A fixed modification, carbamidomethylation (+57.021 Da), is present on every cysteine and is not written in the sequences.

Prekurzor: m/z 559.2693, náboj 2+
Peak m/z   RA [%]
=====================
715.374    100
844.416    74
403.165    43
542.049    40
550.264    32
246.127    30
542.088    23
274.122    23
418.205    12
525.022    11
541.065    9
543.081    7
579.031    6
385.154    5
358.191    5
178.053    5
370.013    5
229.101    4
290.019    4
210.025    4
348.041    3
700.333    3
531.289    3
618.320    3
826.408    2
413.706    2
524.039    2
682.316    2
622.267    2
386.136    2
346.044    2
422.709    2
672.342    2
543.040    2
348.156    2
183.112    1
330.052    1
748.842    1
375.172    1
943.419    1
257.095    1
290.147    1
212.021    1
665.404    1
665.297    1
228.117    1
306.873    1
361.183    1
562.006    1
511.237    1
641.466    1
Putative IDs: {"CIEPSLGADR": 0.99}
Modifications: only the fixed ones | Elemental formula: C45H76N14O17S | Calculated mass: 1116.5234 Da | Backbone bonds with an ion: 8 of 9 | Species: Staphylococcus aureus | Measured neutral mass: 1116.524 Da | Order taken from the database: C1-I2
Interpreted peaks: y(7) at 715.374 | y(8) at 844.416 | b(3) at 403.165 | prec-H2O 2+ at 550.264 | a(2) at 246.127 | b(2) at 274.122 | y(4) at 418.205 | b(3)-H2O at 385.154 | y(7) 2+ at 358.191 | b(6) at 700.333 | y(5) at 531.289 | y(6) at 618.320 | y(8)-H2O at 826.408 | y(8)-H2O 2+ at 413.706 | y(8) 2+ at 422.709 | a(6) at 672.342 | a(3) at 375.172 | b(9) at 943.419 | y(2) at 290.147 | y(3) at 361.183

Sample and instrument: Species sampled: Staphylococcus aureus. The sample: strain: USA300 JE2; material: cells; medium: tryptic soy agar with 100 mM MgCl2; time: 24 h growth; extract: streptavidin enrichment of probe-labelled proteins. The proteins underwent trypsin digestion. The instrument in this experiment was LTQ Orbitrap; ions were fragmented by CID.